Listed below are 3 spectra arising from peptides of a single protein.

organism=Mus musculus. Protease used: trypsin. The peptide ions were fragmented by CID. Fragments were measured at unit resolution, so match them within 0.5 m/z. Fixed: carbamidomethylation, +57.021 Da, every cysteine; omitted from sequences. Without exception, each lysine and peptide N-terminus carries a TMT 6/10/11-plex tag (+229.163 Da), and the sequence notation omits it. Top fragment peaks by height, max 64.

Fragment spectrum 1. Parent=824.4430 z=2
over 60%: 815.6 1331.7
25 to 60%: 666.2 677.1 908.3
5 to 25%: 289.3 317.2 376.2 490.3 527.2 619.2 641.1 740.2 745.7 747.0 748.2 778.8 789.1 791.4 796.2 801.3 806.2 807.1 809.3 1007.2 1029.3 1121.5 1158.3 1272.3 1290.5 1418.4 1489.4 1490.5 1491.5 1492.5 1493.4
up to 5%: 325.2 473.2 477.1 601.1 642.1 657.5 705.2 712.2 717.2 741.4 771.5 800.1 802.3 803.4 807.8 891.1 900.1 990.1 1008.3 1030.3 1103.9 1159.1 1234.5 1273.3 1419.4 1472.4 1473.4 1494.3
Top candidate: SPLNVCEENK [99%]
Identified fragments:
b1 317.2
y1 376.2
y2-NH3 473.2
y2 490.3
b3 527.2
y3-H2O 601.1
y3 619.2
b4 641.1
b4 13C 642.1
y9 2+ 666.2
a5 712.2
b5 740.2
b5 13C 741.4
y4 748.2
parent-H2O 2+ 815.6
y5 908.3
y6 1007.2
y6 13C 1008.3
b7 1029.3
b7 13C 1030.3
y7 1121.5
b8 1158.3
y8 1234.5
b9 1272.3
b9 13C 1273.3
y9 1331.7

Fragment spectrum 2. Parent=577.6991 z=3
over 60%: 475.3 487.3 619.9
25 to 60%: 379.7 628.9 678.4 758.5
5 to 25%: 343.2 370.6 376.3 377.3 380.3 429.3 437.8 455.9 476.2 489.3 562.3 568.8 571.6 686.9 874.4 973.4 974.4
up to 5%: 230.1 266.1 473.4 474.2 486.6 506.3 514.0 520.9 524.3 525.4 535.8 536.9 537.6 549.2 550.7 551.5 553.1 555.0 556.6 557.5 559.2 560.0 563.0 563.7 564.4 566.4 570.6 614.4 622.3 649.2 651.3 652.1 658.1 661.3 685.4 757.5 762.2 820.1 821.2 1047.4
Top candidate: EAALFIVPSVVK [99%]
Identified fragments:
y1 376.3
y1 13C 377.3
y5 2+ 379.7
y6 2+ 429.3
b6 2+ 437.8
y2 475.3
y2 13C 476.2
b7 2+ 487.3
b8 2+ 535.8
parent-H2O 3+ 571.6
b4 614.4
b10-H2O 2+ 619.9
b10 2+ 628.9
b11 2+ 678.4
y11 2+ 686.9
y5 758.5
b6 874.4
b7 973.4
b7 13C 974.4

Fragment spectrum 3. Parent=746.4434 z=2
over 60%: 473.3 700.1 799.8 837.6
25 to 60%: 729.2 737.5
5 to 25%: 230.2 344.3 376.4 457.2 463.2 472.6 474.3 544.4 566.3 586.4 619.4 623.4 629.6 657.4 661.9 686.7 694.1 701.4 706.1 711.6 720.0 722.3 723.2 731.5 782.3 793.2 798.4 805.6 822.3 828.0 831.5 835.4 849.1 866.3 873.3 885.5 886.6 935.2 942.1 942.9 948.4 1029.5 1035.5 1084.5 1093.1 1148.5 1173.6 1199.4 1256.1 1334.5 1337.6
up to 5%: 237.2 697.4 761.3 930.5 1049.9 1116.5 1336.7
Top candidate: NLSLSEGVSK [99%]
Identified fragments:
b1 344.3
y1 376.4
b2 457.2
y2 463.2
b3 or y3-H2O 544.4
y4 619.4
a4 629.6
b4 657.4
parent-H2O 2+ 737.5
y6 835.4
b6 873.3
y7 948.4
b8 1029.5
y8 1035.5
b9 1116.5
y9 1148.5

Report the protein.
Krev interaction trapped protein 1 (Krit1, Q6S5J6).

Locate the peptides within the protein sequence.
EAALFIVPSVVK (107-118), SPLNVCEENK (391-400), NLSLSEGVSK (607-616).

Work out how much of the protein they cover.
Sequence coverage: 32/736 residues, 4%.